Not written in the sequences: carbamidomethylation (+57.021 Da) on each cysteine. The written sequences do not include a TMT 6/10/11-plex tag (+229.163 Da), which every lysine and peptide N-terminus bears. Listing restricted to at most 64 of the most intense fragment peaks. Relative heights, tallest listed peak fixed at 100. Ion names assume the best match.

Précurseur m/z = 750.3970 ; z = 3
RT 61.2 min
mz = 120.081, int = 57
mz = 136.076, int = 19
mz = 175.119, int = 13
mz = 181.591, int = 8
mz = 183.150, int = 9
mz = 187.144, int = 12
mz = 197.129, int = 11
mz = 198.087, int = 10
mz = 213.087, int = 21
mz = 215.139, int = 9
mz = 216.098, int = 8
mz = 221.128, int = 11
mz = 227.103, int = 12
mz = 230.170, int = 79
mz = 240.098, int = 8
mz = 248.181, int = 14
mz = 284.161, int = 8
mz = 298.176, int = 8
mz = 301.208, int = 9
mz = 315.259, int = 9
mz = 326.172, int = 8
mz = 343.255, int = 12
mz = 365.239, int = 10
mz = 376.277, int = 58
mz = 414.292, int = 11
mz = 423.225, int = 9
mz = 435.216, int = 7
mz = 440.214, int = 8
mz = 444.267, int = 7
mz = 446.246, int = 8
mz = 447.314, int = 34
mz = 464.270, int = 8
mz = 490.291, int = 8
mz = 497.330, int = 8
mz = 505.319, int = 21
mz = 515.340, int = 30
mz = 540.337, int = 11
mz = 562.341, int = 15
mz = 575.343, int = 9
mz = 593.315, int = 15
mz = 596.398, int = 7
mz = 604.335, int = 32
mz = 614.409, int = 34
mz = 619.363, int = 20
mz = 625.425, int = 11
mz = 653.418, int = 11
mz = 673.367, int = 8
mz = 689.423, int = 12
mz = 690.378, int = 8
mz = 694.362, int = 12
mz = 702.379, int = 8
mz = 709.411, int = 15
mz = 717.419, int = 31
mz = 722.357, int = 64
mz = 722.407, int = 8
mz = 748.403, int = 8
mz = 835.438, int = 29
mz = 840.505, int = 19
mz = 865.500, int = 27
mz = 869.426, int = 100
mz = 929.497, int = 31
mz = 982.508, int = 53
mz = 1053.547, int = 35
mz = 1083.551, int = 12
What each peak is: 376.277 [y1 +K], 505.319 [y2 +E], 619.363 [y3 +N], 748.403 [y4 +E], 835.438 [y5 +S], 1083.551 [y7 +TF], 464.270 [b2 +FS], 593.315 [b3 +E], 722.357 [b4 +E], 869.426 [b5 +F], 982.508 [b6 +L], 1053.547 [b7 +A], 694.362 [a4], 120.081 [F immonium], 230.170 [tag ion]
Best match: FSEEFLALTFSENEK (99%)
Mods: only the fixed ones; Matched intensity: 47%; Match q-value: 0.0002; Organism: Rattus norvegicus; Order not shown by the fragments: F1-S2, T9-F10

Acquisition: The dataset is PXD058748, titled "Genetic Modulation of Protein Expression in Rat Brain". The sample was taken from Rattus norvegicus. Sample details: material: whole brain. The protease here was trypsin. The peptide ions were fragmented by HCD; the mass spectrometer was Orbitrap Fusion.